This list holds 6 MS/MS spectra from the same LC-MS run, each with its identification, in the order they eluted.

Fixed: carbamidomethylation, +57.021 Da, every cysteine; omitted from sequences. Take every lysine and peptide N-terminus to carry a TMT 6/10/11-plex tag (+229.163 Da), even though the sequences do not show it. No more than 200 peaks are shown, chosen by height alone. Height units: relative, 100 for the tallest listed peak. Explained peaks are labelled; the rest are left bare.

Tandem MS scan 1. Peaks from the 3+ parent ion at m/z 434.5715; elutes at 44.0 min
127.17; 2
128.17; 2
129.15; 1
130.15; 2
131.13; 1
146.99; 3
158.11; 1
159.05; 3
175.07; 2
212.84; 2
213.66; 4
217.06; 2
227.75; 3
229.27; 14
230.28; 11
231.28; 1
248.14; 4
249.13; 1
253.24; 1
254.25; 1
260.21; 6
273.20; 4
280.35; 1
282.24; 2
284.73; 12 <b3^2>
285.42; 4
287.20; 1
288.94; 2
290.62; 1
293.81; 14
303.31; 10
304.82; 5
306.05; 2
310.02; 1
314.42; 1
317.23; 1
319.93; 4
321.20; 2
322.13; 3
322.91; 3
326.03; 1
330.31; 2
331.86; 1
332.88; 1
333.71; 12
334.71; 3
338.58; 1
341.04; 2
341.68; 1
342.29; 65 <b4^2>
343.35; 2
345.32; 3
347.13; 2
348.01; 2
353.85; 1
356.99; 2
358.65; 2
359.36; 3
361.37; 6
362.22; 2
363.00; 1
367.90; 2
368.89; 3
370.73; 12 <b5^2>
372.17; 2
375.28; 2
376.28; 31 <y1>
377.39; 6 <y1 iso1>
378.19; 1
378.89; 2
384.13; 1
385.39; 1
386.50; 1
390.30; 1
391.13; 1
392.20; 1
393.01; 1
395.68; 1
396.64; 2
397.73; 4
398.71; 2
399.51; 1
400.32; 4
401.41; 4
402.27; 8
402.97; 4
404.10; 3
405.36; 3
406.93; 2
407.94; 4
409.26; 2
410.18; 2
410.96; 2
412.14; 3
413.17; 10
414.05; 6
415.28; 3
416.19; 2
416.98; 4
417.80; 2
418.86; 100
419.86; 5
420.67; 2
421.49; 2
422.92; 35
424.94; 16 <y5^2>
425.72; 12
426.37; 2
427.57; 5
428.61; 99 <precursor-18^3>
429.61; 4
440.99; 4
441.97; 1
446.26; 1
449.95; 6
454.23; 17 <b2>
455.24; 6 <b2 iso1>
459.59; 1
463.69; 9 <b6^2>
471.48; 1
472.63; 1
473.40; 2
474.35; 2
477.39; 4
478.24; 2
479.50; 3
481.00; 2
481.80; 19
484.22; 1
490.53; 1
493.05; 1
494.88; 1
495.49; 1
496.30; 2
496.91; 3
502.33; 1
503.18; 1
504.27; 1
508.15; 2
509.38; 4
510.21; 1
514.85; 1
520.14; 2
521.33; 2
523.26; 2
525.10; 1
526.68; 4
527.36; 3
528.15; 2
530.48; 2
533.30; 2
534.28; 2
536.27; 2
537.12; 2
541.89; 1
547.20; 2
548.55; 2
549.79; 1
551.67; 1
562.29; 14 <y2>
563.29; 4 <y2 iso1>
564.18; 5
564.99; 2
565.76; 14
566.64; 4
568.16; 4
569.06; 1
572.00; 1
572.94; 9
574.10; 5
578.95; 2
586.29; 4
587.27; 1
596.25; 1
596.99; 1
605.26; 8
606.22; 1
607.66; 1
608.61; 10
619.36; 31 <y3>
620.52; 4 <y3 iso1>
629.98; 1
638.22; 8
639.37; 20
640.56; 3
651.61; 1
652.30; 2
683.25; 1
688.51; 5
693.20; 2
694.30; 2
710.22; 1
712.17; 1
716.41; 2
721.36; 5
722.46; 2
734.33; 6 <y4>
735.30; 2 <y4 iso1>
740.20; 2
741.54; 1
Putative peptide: SHNN[Deamidated]GWK
Confidence in the match: good
Runners-up: none in contention
Mods: deamidation on N4 | Calculated mass: 1300.6930 Da | Bonds covered: 5 of 6 | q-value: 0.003 | Observed mass: 1300.693 Da

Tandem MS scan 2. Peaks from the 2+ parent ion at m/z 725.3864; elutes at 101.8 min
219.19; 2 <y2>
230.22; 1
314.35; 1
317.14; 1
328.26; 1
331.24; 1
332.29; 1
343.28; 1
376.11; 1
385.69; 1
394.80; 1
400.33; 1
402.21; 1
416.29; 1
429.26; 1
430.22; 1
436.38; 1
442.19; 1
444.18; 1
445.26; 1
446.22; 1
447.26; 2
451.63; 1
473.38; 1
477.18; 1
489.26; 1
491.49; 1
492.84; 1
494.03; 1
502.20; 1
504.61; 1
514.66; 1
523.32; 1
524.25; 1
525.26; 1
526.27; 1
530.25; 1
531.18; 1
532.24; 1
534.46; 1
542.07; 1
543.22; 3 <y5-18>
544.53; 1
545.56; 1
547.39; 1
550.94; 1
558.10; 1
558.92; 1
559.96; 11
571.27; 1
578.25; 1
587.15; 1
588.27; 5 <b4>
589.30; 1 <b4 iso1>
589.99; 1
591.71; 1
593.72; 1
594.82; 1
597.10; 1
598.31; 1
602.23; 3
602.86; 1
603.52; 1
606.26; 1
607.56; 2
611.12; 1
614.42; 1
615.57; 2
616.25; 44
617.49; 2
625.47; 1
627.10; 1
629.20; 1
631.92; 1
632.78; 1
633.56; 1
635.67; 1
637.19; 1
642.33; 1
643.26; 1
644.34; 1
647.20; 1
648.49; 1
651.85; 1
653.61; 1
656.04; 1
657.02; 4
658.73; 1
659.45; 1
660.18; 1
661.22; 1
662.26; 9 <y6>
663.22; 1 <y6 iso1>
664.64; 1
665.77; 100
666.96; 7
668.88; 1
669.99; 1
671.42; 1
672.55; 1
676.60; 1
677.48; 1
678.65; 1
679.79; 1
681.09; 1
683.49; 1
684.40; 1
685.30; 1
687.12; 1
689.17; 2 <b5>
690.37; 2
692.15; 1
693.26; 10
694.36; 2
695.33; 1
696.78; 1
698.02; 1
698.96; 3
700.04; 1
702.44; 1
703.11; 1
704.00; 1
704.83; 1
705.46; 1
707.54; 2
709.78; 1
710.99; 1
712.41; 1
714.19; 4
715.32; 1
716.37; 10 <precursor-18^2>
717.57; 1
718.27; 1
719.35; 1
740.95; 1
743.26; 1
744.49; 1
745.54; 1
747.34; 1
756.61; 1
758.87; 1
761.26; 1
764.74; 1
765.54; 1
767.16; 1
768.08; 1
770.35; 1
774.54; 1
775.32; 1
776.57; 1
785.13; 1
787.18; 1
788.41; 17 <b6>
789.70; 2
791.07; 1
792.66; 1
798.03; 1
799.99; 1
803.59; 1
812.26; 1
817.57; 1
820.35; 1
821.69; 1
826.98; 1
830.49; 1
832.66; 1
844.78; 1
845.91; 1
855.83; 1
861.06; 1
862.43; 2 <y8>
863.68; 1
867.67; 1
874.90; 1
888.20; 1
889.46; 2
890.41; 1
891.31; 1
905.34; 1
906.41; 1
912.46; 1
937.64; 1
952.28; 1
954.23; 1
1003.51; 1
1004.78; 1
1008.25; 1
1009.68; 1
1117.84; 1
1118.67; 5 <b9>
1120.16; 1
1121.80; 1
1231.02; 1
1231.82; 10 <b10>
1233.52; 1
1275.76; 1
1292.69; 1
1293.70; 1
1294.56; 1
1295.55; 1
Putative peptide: GDSVTVTNDIVT
Confidence in the match: firm
Runners-up: none in contention
Mods: only the fixed ones | Calculated mass: 1448.7561 Da | Bonds covered: 5 of 11 | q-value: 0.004 | Observed mass: 1448.758 Da

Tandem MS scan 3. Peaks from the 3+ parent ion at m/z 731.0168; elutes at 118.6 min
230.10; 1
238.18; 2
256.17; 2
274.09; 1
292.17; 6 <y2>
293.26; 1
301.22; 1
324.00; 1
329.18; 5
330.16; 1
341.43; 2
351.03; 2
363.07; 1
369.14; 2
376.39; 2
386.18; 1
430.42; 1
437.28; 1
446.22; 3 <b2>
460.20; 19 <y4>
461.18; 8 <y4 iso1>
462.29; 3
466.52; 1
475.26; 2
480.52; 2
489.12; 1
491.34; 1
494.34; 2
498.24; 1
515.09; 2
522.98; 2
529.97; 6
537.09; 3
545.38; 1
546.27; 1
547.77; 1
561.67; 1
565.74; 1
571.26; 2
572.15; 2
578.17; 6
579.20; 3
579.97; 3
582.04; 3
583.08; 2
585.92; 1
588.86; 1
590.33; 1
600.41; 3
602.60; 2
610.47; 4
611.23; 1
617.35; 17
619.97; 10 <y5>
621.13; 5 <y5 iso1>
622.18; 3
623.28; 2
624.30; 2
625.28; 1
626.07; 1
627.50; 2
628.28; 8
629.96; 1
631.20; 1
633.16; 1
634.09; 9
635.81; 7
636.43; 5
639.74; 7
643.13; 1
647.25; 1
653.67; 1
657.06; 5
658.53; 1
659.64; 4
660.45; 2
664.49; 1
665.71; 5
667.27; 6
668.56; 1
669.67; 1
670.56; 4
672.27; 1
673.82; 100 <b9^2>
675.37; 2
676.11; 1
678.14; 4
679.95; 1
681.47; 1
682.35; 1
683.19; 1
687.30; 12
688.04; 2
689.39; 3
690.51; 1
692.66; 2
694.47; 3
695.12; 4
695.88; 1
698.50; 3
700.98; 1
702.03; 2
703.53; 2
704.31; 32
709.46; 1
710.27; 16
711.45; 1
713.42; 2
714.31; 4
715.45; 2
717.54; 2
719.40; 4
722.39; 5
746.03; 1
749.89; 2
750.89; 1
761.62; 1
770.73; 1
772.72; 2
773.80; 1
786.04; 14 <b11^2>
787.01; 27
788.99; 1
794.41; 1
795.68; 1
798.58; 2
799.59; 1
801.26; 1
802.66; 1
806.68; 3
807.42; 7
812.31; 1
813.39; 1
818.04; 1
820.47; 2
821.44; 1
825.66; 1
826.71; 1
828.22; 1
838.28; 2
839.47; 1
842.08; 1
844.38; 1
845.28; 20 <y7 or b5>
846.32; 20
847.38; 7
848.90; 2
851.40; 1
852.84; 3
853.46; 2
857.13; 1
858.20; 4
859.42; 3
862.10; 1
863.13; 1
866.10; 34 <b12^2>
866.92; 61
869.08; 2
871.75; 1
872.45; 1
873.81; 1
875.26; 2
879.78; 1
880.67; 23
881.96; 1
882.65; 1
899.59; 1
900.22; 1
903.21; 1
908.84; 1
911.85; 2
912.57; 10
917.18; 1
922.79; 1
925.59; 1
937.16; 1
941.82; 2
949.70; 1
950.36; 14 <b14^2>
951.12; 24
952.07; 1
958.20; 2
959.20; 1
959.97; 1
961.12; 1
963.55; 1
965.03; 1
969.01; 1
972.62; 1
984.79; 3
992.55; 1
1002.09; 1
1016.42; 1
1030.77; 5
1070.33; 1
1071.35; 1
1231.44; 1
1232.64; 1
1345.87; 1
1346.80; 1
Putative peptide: TDVHYNLCLPQCPACI via the M+1 peak
Confidence in the match: good
Runners-up: TDVHYN[Deamidated]LCLPQCPACI (speculative)
Deamidation and a 13C precursor both add about 1 Da.
Mods: only the fixed ones | Calculated mass: 2189.0271 Da | Bonds covered: 5 of 15 | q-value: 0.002 | Observed mass: 2190.029 Da (M+1 peak)

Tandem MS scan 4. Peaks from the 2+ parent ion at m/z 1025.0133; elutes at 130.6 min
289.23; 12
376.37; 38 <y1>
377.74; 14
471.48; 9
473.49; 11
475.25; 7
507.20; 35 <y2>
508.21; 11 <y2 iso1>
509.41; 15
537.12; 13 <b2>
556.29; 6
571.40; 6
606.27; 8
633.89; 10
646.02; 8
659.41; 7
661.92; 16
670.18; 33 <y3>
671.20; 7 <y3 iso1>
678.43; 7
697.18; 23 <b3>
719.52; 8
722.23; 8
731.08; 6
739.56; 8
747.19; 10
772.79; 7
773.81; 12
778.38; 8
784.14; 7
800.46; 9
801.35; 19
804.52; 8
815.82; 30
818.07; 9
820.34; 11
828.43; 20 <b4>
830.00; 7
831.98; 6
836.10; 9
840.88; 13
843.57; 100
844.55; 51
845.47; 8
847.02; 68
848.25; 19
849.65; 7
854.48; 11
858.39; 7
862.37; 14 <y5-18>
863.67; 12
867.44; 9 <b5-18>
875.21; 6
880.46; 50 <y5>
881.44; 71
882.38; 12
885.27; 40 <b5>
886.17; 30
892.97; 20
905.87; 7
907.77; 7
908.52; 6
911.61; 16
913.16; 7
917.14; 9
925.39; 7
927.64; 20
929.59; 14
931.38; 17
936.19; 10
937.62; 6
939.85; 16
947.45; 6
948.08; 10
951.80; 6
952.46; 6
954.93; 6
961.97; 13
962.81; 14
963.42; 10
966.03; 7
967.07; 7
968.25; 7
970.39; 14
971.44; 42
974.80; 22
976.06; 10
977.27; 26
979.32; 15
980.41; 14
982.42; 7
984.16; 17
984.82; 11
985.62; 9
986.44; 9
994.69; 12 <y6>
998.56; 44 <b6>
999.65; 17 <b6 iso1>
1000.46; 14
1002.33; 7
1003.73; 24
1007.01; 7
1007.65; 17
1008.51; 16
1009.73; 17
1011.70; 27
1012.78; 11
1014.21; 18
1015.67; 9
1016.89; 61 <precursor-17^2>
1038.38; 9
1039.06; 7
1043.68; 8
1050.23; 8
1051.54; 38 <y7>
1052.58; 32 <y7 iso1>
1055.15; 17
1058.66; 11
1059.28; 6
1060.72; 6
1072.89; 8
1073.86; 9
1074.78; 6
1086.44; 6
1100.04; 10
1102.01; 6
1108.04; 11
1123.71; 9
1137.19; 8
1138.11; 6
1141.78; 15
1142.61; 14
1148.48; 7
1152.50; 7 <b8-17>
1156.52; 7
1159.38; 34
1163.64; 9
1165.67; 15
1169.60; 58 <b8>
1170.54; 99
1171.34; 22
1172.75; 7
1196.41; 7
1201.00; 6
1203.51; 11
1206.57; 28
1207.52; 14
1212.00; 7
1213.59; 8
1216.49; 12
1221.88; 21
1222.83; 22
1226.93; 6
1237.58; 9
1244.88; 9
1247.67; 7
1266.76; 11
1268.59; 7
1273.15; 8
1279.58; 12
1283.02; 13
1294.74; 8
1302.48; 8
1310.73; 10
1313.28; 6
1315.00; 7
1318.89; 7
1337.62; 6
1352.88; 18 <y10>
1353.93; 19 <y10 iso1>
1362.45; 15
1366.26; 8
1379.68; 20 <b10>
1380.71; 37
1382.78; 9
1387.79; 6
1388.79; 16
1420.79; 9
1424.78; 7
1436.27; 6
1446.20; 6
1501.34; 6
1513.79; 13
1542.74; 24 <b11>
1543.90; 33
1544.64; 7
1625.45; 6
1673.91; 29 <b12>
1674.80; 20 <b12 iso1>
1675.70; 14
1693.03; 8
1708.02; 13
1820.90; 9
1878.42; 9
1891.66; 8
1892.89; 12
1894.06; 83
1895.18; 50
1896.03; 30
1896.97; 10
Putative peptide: FCCMGLGNPLYMK
Confidence in the match: firm
Runners-up: none in contention
Mods: only the fixed ones | Calculated mass: 2048.0121 Da | Bonds covered: 10 of 12 | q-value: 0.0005 | Observed mass: 2048.012 Da

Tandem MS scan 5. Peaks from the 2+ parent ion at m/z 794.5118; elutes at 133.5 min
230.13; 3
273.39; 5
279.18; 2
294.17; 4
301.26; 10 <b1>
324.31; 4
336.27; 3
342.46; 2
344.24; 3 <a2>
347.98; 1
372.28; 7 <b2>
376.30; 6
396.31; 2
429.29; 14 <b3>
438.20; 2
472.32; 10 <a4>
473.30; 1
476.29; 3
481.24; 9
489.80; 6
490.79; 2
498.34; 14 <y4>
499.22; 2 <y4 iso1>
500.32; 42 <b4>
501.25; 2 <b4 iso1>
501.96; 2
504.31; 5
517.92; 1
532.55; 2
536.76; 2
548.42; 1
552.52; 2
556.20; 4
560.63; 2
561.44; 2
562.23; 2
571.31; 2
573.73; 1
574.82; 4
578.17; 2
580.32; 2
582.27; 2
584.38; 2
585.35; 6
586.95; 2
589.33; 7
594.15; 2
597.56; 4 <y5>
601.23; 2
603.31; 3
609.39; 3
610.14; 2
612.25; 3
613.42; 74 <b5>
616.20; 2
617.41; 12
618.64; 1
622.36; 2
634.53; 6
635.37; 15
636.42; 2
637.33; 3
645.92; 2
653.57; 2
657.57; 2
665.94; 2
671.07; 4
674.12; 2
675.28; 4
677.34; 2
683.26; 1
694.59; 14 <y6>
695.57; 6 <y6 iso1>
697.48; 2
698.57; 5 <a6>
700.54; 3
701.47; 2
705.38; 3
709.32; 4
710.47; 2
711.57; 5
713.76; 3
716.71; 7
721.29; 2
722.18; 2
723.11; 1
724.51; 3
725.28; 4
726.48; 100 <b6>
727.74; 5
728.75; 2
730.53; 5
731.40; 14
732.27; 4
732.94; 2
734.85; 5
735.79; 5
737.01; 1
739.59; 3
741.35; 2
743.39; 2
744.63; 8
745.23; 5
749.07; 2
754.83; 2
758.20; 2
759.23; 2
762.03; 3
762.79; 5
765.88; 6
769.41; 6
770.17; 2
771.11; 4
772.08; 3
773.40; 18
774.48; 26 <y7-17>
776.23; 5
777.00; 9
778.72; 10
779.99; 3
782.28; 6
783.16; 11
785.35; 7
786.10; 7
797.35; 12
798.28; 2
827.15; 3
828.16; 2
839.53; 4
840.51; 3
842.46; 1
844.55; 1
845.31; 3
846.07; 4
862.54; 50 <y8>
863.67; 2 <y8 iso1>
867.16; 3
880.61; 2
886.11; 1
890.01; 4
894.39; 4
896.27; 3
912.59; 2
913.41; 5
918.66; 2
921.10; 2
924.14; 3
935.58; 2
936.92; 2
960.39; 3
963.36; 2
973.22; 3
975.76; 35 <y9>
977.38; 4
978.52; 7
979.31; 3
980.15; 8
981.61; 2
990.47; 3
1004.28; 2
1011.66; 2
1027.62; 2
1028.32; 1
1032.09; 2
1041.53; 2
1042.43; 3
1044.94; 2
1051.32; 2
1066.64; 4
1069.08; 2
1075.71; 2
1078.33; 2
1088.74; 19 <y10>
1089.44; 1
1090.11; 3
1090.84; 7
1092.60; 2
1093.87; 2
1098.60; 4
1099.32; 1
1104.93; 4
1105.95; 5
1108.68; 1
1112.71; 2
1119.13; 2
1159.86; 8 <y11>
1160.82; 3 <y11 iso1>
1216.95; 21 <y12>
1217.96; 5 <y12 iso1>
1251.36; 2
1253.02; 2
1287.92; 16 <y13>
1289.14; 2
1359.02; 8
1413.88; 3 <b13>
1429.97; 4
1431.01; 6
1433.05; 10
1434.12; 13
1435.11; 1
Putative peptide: AAGALLAPPVPILR
Confidence in the match: firm
Runners-up: none in contention
Mods: only the fixed ones | Calculated mass: 1587.0075 Da | Bonds covered: 10 of 13 | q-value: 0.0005 | Observed mass: 1587.009 Da

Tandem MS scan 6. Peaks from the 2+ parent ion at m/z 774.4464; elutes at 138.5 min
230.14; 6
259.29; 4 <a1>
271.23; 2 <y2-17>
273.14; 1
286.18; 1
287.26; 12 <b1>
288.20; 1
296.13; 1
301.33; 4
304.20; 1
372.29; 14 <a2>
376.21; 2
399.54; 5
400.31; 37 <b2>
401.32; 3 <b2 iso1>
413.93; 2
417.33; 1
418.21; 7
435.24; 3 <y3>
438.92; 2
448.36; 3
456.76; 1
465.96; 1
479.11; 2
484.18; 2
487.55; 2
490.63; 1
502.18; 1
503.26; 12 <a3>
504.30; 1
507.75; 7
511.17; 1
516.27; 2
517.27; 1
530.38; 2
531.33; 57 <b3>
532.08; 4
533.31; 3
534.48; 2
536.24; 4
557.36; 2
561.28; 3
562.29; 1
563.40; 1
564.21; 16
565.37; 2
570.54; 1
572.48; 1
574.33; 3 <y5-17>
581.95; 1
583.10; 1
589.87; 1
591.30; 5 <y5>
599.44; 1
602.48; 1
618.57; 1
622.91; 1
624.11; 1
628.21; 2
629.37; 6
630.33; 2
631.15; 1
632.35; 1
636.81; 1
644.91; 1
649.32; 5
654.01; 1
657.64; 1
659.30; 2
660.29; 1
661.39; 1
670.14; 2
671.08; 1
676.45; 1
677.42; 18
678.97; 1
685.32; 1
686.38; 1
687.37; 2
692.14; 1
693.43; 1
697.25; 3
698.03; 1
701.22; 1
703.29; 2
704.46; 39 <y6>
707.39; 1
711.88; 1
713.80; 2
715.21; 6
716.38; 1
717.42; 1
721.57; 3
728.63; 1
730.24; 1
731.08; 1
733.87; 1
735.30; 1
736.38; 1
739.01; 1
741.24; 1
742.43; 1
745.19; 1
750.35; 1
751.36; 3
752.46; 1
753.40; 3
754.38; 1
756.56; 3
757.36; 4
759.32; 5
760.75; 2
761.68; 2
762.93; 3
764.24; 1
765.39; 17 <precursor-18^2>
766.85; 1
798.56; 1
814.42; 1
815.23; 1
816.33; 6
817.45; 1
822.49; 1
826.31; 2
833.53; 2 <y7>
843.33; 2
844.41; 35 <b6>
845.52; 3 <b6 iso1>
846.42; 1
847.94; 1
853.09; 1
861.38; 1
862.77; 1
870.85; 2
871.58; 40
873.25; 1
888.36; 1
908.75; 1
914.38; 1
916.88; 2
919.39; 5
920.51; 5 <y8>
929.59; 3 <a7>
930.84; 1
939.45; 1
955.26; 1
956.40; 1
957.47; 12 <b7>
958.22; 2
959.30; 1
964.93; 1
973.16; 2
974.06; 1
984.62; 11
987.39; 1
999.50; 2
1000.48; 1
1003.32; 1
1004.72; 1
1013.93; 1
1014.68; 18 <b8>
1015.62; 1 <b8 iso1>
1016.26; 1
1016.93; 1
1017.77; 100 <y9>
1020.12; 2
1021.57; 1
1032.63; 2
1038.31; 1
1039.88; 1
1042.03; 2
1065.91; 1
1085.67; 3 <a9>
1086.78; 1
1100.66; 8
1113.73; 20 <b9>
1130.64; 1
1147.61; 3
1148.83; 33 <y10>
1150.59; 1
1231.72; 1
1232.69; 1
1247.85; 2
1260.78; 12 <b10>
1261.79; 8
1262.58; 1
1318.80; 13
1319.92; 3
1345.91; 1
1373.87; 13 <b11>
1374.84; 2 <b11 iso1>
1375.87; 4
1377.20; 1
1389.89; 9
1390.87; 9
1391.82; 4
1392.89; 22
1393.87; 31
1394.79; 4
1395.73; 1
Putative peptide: GLMPSQ[Deamidated]IGVFLR
Confidence in the match: firm
Runners-up: none in contention
Mods: deamidation on Q6 | Calculated mass: 1546.8744 Da | Bonds covered: 11 of 11 | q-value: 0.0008 | Observed mass: 1546.878 Da

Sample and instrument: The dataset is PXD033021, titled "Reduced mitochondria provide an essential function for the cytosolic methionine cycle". The origin of the sample is Paratrimastix pyriformis. Experimental condition: material: cells; tmt channels: differential centrifugation subcellular fractions (LOPIT). Peptides were produced with trypsin as the protease. Note that the data were acquired on Orbitrap Fusion with CID fragmentation. The fragment scans are low resolution (about ±0.5 m/z).